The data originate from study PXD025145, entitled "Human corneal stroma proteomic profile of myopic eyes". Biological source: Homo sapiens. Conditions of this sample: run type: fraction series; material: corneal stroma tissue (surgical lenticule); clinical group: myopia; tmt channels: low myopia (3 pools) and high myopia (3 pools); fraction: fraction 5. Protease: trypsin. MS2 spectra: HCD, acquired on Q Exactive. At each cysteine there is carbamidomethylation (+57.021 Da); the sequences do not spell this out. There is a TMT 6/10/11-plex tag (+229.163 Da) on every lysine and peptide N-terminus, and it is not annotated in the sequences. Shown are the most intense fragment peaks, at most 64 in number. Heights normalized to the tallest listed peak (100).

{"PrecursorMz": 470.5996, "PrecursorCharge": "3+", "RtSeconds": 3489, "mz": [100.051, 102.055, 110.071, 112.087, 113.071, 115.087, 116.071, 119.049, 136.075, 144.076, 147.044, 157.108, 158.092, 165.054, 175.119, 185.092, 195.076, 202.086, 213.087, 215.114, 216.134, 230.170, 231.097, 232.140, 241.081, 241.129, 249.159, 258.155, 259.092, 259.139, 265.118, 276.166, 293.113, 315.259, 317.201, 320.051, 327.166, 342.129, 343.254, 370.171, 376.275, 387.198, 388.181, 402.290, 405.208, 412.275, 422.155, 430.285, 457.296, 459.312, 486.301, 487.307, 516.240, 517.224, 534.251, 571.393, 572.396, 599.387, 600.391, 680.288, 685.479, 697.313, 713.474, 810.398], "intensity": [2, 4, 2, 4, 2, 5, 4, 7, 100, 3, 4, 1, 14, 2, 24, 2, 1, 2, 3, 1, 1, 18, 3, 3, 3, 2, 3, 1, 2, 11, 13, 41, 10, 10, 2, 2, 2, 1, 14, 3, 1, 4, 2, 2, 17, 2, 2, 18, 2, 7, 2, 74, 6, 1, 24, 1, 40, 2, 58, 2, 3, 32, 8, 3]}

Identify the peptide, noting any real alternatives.
ISGLIYEETR - 0.99

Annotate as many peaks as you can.
102.055 Imm-E, 112.087 Imm-R-NH3, 136.075 Imm-Y, 157.108 y1-H2O+, 158.092 y1-NH3+, 175.119 y1+, 213.087 internal ET-H2O, 230.170 intact tag, 231.097 internal ET, 241.081 internal EE-H2O, 258.155 y2-H2O+, 259.092 internal EE, 259.139 y2-NH3+, 265.118 internal YE-CO, 276.166 y2+, 293.113 internal YE, 315.259 a1+, 343.254 b1+, 387.198 y3-H2O+, 388.181 y3-NH3+, 402.290 a2+, 405.208 y3+, 412.275 b2-H2O+, 422.155 internal YEE, 430.285 b2+, 459.312 a3+, 487.307 b3+, 516.240 y4-H2O+, 517.224 y4-NH3+, 534.251 y4+, 572.396 a4+, 600.391 b4+, 680.288 y5-NH3+, 685.479 a5+, 697.313 y5+, 713.474 b5+, 810.398 y6+

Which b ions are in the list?
b1, b2, b3, b4 and b5.